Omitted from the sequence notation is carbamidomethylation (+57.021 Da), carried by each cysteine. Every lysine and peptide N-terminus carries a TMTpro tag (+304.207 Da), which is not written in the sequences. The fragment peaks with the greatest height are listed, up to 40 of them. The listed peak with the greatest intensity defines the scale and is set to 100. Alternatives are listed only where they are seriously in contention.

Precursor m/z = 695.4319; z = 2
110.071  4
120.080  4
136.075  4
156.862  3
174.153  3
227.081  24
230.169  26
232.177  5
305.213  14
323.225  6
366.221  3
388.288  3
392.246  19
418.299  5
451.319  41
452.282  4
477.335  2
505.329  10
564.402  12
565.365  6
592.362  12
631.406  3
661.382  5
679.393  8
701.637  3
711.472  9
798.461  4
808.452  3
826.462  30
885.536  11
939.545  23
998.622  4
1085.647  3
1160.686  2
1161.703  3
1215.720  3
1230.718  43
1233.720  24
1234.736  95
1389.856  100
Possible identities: {"SLSSFIK": "low", "SLSSFLK": "low"}
Leucine and isoleucine cannot be told apart here.
Neutral mass: 1388.849 Da
Fragment annotation, assuming the first:
- prec, 1389.86
- y1, 451.32
- b5, 826.46
- b6, 939.55
- b1, 392.25
- cleaved tag, 305.21
- y2, 564.40
- b3, 592.36
- y5, 885.54
- b2, 505.33
- y3, 711.47
- b4, 679.39
- b4-18, 661.38
- immonium F, 120.08
- a5, 798.46
- y6, 998.62
- b5-18, 808.45
- a2, 477.34

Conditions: The peptides come from proteins digested with trypsin. Instrument | Orbitrap Exploris 480. These are deconvoluted peaks, so an ion of higher charge, the precursor included, can appear at its 1+ m/z.